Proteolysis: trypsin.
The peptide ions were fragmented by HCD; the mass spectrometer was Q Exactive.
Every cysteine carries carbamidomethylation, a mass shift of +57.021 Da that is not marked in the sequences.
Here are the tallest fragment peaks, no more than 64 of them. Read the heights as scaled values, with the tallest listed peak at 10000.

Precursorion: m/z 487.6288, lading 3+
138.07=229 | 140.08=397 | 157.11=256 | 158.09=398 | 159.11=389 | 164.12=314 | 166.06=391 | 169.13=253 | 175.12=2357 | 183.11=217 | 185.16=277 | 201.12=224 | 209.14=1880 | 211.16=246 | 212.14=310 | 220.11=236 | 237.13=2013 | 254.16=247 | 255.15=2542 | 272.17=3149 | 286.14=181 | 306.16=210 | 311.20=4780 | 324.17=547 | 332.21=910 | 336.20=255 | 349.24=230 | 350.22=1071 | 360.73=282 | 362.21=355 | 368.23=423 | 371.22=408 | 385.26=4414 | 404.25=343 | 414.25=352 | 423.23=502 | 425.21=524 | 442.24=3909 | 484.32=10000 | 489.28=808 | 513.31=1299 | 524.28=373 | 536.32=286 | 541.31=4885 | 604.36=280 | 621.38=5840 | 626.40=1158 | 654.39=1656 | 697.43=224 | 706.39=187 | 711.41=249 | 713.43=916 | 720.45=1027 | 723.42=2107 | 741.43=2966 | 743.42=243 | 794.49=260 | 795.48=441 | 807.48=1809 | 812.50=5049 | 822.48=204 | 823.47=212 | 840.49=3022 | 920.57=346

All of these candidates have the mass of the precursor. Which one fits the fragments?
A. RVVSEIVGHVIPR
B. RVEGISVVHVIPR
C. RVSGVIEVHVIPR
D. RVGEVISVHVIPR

Best fit: D
b and y ions matched in the spectrum: 8 for A, 13 for B, 12 for C and 18 for D.

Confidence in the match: 99%
Ion assignments:
- y4, 484.32
- y5, 621.38
- a8, 812.50
- b5, 541.31
- y5(2+), 311.20
- y3, 385.26
- b4, 442.24
- y2, 272.17
- b8, 840.49
- b7, 741.43
- y2-NH3, 255.15
- y1, 175.12
- b7-H2O, 723.42
- internal-VH, 237.13
- internal-VH-CO, 209.14
- y7, 807.48
- b6, 654.39
- a5, 513.31
- a6, 626.40
- internal-HVI, 350.22
- y6, 720.45
- a7, 713.43
- b9(2+), 489.28
- internal-SVH, 324.17
- b4-NH3, 425.21
- internal-SVHV, 423.23
- y3-NH3, 368.23
- b7(2+), 371.22
- y1-NH3, 158.09
- b5-NH3, 524.28
- b7-H2O(2+), 362.21
- a4, 414.25
- y8, 920.57
- y7(2+), 404.25
- y6(2+), 360.73
- y5-NH3, 604.36
- y1-H2O, 157.11
- internal-VHV, 336.20
- y2-H2O, 254.16
- internal-IS, 201.12
- internal-IS-H2O, 183.11
- b8-NH3, 823.47
- internal-SVH-H2O, 306.16
- b8-H2O, 822.48
- internal-VGE, 286.14